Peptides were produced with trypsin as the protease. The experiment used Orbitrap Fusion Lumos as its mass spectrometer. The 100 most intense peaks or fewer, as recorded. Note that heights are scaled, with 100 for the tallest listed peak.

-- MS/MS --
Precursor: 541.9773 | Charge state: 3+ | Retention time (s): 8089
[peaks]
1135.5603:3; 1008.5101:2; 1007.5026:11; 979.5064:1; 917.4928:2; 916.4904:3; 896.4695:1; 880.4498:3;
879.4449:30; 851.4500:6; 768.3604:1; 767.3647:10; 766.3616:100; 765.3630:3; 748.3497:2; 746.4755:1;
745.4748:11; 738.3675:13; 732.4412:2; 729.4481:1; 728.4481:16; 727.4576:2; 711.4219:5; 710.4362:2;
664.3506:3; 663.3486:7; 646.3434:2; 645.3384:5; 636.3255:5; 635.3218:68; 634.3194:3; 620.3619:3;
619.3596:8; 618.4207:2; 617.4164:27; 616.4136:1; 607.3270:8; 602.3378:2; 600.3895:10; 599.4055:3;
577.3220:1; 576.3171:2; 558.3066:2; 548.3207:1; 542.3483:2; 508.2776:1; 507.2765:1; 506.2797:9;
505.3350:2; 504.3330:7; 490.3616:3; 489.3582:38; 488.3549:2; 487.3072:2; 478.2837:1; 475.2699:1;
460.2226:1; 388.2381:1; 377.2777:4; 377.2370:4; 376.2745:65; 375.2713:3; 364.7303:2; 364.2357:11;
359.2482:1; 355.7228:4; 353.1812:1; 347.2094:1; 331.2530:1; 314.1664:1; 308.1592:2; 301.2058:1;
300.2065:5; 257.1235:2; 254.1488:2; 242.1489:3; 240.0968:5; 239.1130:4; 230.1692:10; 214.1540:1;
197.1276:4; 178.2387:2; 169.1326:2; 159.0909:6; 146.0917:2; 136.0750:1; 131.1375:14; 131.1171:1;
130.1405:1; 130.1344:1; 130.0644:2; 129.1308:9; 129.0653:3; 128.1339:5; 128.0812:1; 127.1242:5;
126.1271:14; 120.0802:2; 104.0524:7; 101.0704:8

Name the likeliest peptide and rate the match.
[+229.1629]-FEEMIQQIK[+229.1629]
Conf.: high

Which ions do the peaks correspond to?
376.2745  y1+ +K[+229.1629]
489.3582  y2+ +I
617.4164  y3+ +Q
745.4748  y4+ +Q
377.2370  b1+ +[+229.1629]-F
506.2797  b2+ +E
635.3218  b3+ +E
766.3616  b4+ +M
879.4449  b5+ +I
1007.5026  b6+ +Q
1135.5603  b7+ +Q
359.2482  y1-NH3+
599.4055  y3-H2O+
600.3895  y3-NH3+
728.4481  y4-NH3+
364.7303  y4-NH3++
748.3497  b4-H2O+
478.2837  a2+
607.3270  a3+
738.3675  a4+
851.4500  a5+
979.5064  a6+
214.1540  int. IQ-CO
242.1489  int. IQ
257.1235  int. QQ
101.0704  Q immonium
104.0524  M immonium
120.0802  F immonium
230.1692  cleaved tag
126.1271  reporter
127.1242  reporter
128.1339  reporter
129.1308  reporter
130.1344  reporter
130.1405  reporter
131.1375  reporter
377.2777  y1+ isotope
490.3616  y2+ isotope
618.4207  y3+ isotope
636.3255  b3+ isotope
729.4481  y4-NH3+ isotope
746.4755  y4+ isotope
767.3647  b4+ isotope
880.4498  b5+ isotope
1008.5101  b6+ isotope